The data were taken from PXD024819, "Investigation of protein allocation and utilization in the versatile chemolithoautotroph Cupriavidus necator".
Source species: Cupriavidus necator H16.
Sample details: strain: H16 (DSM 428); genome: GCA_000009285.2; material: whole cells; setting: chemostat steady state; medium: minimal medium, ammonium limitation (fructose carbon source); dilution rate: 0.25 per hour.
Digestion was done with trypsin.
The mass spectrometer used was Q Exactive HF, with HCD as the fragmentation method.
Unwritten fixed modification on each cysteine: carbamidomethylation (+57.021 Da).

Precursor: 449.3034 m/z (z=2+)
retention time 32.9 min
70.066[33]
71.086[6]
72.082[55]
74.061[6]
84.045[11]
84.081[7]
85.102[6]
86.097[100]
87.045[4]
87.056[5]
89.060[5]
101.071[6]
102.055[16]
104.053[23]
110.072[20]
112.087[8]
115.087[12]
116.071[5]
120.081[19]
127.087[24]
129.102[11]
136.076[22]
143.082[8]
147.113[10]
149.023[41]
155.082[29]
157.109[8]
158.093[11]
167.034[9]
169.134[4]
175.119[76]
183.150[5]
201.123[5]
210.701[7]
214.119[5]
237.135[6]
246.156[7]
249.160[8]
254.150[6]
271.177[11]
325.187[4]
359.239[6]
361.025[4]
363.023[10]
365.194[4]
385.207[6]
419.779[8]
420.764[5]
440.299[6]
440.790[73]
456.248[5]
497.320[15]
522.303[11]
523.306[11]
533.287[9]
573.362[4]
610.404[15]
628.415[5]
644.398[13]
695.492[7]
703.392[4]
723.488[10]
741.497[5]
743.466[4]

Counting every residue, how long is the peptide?
Length: 7 residues.

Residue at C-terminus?
R = arginine.

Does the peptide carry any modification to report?
No modifications to list.

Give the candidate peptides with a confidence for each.
RLNILLR [highly likely]

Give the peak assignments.
86.097 Imm-L/I, 87.056 Imm-N, 112.087 Imm-R-NH3, 157.109 y1-H2O, 158.093 y1-NH3, 175.119 y1, 271.177 y2-NH3, 440.299 prec-H2O++, 440.790 prec-NH3++, 497.320 b4, 610.404 b5, 628.415 y5, 695.492 a6, 723.488 b6, 741.497 y6

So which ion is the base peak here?
The ion observed at m/z 86.097 is Imm-L/I. It represents the immonium ion of leucine or isoleucine.

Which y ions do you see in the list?
y1, y5 and y6.

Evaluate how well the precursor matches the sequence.
That is an error of +0.3 ppm, since the calculated m/z is 449.3033.